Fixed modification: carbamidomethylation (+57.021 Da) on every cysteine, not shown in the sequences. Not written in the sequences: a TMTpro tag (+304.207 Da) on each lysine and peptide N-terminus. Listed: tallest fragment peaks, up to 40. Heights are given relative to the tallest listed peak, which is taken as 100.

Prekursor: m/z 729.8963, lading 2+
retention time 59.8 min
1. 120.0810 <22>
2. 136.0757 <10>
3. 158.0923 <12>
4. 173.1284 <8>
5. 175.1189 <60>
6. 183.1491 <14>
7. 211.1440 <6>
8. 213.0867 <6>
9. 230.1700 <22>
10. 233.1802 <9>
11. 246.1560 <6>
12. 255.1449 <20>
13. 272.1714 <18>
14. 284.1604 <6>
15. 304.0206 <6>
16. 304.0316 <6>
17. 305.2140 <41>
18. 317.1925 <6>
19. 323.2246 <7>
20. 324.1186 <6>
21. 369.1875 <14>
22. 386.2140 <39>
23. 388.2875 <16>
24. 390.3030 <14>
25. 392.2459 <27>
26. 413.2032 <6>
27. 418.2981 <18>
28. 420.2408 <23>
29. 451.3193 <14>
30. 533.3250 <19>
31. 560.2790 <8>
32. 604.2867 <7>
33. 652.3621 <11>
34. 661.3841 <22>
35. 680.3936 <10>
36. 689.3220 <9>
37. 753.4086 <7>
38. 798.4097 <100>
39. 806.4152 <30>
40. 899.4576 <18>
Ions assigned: 175.1189 is y1; 272.1714 is y2; 386.2140 is y3; 798.4097 is y7; 418.2981 is b1; 661.3841 is b3; 158.0923 is y1-NH3; 255.1449 is y2-NH3; 369.1875 is y3-NH3; 390.3030 is a1; 183.1491 is int. PL-CO; 211.1440 is int. PL; 213.0867 is int. DP; 413.2032 is int. DPLS; 305.2140 is tag ion
Candidate: IQDPLSDNPR (near certain, 99%)
Calculated mass: 1457.7799 Da | Share of listed intensity explained: 55% | Bonds covered: 5 of 9 | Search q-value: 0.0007 | Order taken from the database: Q2-D3, P4-D7

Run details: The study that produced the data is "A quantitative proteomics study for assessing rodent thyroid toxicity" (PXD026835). Derived from Rattus norvegicus. Conditions of this sample: strain: Wistar (RjHan:WI), male; material: liver; fraction: 2. Proteolysis was carried out with trypsin. MS instrument: Q Exactive HF | fragmentation: HCD.